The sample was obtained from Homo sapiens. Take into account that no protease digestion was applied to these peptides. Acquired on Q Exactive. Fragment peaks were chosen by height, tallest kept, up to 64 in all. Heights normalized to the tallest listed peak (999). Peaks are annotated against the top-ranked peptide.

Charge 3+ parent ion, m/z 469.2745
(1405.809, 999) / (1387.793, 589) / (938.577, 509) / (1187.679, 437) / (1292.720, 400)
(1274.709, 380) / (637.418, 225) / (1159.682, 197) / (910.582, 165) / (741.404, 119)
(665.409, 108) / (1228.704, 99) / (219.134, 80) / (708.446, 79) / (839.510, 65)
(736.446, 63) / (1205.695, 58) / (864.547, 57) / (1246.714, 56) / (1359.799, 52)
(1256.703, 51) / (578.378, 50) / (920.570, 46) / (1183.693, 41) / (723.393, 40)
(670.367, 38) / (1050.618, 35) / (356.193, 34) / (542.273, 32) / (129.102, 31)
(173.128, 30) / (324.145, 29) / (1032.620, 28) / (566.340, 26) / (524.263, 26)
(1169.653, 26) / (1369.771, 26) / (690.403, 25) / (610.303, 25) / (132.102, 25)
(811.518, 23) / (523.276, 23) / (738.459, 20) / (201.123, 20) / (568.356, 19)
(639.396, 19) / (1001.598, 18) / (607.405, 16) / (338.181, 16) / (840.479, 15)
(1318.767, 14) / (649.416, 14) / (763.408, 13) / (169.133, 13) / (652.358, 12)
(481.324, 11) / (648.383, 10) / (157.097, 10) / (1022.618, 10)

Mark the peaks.
132.102 = y1 | 219.134 = y2 | 356.193 = y3 | 542.273 = y4 | 670.367 = y5 | 741.404 = y6 | 840.479 = y7 | 1318.767 = y11 | 566.340 = b5 | 665.409 = b6 | 736.446 = b7 | 864.547 = b8 | 1050.618 = b9 | 1187.679 = b10 | 1274.709 = b11 | 201.123 = y2-H2O | 338.181 = y3-H2O | 524.263 = y4-H2O | 652.358 = y5-H2O | 723.393 = y6-H2O | 648.383 = b6-NH3 | 1256.703 = b11-H2O | 157.097 = a2 | 637.418 = a6 | 1159.682 = a10 | 1246.714 = a11 | 1405.809 = p | 481.324 = int. RKPV | 523.276 = int. AKWH | 578.378 = int. PRKPV | 649.416 = int. PRKPVA

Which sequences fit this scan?
SPRKPVAKWHSL
Match probability: 0.99
Alternatives: none

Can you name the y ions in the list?
y1, y2, y3, y4, y5, y6, y7 and y11.

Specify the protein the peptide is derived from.
Synaptotagmin-11 (SYT11, Q9BT88), residues 417 to 428.

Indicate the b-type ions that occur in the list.
b5, b6, b7, b8, b9, b10 and b11.